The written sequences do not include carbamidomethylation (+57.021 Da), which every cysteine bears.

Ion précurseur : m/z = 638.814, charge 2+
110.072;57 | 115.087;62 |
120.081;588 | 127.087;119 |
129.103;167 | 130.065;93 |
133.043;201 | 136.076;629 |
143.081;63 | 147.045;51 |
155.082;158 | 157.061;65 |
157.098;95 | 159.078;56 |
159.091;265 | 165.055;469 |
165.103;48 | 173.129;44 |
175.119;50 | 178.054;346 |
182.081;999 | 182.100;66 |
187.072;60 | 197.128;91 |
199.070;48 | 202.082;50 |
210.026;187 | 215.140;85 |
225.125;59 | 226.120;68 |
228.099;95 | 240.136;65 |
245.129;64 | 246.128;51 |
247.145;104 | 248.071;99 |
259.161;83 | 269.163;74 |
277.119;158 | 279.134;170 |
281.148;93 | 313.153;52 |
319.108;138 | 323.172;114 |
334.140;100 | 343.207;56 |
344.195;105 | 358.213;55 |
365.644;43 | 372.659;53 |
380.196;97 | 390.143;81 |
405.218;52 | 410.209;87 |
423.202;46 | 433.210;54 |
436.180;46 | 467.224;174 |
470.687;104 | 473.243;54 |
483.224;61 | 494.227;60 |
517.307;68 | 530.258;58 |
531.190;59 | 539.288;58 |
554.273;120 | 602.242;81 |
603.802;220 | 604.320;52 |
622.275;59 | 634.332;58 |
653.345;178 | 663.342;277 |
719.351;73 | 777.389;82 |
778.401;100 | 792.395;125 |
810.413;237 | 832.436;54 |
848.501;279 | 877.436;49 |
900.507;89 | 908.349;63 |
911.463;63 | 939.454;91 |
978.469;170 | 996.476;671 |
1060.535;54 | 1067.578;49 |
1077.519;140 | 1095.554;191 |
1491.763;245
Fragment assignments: 182.081 y1, 281.148 y2, 155.082 b2, 380.196 b4, 467.224 b5, 663.342 b7, 810.413 b8, 939.454 b9, 996.476 b10, 1095.554 b11, 792.395 b8-H2O, 978.469 b10-H2O, 1077.519 b11-H2O, 127.087 a2, 911.463 a9, 323.172 PPQ internal, 334.140 FEG internal, 344.195 PVF internal, 433.210 VFEG internal, 530.258 PVFEG internal, 120.081 Imm-F, 136.076 Imm-Y
Best hit: GPPQSPVFEGVY (confidence 99%)
Formula: C60H85N13O18; Calculated mass: 1275.6136 Da; Intensity explained: 43%; Cleavages seen: 8 of 11; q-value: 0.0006; From protein: Ataxin-2-like protein (ATXN2L, Q8WWM7); Location: 107-118; Protein's organism: Homo sapiens; Peptide ends: one end was not made by the enzyme; Residues the ladder does not order: G1-P2, P3-Q4, P6-V7

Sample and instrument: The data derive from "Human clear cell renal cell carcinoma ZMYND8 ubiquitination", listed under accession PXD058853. The biological source of the sample is Homo sapiens. Conditions of this sample: strain: HEK293T; material: cell lysate immunoprecipitate; genotype: overexpression of tagged ZMYND8, ubiquitin and SPOP. Cleavage enzyme: trypsin. The mass spectrometer was LTQ Orbitrap Elite. Charge deconvolution was applied to those fragments whose charge was readable.